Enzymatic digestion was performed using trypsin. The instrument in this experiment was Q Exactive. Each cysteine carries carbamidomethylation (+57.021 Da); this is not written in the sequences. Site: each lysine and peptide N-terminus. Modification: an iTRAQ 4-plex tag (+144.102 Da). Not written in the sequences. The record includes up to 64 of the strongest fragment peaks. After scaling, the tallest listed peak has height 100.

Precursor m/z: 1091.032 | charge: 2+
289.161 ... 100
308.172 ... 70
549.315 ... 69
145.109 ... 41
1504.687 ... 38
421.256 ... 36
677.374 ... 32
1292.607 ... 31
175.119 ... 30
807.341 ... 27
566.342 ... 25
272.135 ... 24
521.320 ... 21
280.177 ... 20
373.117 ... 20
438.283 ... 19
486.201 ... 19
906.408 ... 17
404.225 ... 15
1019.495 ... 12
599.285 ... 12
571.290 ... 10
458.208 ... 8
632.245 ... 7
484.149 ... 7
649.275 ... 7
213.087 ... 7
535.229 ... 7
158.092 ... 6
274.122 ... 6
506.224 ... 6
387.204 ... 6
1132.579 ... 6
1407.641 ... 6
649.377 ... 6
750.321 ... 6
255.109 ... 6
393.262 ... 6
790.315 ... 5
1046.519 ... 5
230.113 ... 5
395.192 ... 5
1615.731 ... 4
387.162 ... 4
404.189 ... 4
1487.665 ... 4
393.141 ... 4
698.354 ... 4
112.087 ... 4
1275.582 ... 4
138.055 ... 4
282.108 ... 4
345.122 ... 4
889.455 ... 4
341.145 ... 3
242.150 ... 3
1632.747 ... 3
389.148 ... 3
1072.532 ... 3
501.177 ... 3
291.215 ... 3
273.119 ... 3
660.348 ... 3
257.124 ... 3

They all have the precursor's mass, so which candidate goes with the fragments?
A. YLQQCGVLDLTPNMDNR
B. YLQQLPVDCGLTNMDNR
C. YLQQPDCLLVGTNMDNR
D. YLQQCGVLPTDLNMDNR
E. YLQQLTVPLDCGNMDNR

Option C: YLQQPDCLLVGTNMDNR. b and y ions matched: 11 for A, 12 for B, 19 for C, 11 for D and 11 for E.

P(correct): 0.99
Fragment ions: 112.09 = imm(R-NH3); 145.11 = whole tag; 158.09 = y(1)-NH3; 175.12 = y(1); 213.09 = internal PD; 242.15 = internal LQ; 255.11 = internal GTN-H2O; 257.12 = internal QQ; 272.14 = y(2)-NH3; 273.12 = internal GTN; 274.12 = internal CL; 280.18 = a(1); 289.16 = y(2); 308.17 = b(1); 341.15 = internal QPD; 373.12 = internal PDC; 387.16 = y(3)-NH3; 387.20 = internal CLL; 389.15 = internal DCL; 393.26 = a(2); 404.19 = y(3); 421.26 = b(2); 486.20 = internal PDCL; 501.18 = internal QPDC; 521.32 = a(3); 535.23 = y(4); 549.32 = b(3); 599.29 = internal PDCLL; 632.25 = y(5)-NH3; 649.28 = y(5); 649.38 = a(4); 660.35 = b(4)-NH3; 677.37 = b(4); 698.35 = internal PDCLLV; 750.32 = y(6); 790.32 = y(7)-NH3; 807.34 = y(7); 889.46 = b(6); 906.41 = y(8); 1019.50 = y(9); 1132.58 = y(10); 1275.58 = y(11)-NH3; 1292.61 = y(11); 1407.64 = y(12); 1487.67 = y(13)-NH3; 1504.69 = y(13); 1615.73 = y(14)-NH3; 1632.75 = y(14)